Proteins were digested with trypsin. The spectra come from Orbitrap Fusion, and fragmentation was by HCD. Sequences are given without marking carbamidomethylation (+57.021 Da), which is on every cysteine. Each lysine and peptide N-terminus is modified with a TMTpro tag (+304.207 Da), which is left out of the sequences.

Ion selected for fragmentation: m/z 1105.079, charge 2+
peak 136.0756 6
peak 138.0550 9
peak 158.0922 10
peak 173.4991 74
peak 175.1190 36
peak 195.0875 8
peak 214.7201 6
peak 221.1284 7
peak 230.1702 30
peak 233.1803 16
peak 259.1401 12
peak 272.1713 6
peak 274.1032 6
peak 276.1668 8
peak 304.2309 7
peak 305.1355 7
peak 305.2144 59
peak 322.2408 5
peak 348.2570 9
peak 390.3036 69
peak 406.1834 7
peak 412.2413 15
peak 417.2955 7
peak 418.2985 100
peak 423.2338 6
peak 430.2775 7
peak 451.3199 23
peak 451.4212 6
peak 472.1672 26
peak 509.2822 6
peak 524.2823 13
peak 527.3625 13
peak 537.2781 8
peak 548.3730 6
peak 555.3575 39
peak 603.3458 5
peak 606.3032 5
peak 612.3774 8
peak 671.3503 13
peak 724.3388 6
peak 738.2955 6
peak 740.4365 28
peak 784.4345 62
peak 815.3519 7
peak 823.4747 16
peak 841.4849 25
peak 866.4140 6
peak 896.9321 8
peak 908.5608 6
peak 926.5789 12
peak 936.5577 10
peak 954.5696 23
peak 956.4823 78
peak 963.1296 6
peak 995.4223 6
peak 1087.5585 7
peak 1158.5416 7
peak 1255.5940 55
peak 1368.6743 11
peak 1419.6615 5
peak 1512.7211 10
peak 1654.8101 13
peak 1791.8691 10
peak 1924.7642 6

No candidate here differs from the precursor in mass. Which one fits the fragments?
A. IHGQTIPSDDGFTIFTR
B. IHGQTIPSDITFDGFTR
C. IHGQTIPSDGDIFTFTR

IHGQTIPSDGDIFTFTR, candidate C. For the b and y ions, the match counts are 16 for A, 15 for B and 18 for C.

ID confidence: 0.99
Fragment annotation: {"y1-NH3": 158.0922, "y1": 175.1190, "internal HG": 195.0875, "y2-NH3": 259.1401, "y2": 276.1668, "intact tag": 305.2144, "a1": 390.3036, "b1": 418.2985, "y3": 423.2338, "internal PSDGD": 472.1672, "y4": 524.2823, "a2": 527.3625, "b2": 555.3575, "b3": 612.3774, "y5": 671.3503, "b4": 740.4365, "y6": 784.4345, "b5-H2O": 823.4747, "b5": 841.4849, "a6": 926.5789, "b6-H2O": 936.5577, "b6": 954.5696, "y8": 956.4823, "y10": 1158.5416, "y11": 1255.5940, "y12": 1368.6743, "y15": 1654.8101, "y16": 1791.8691}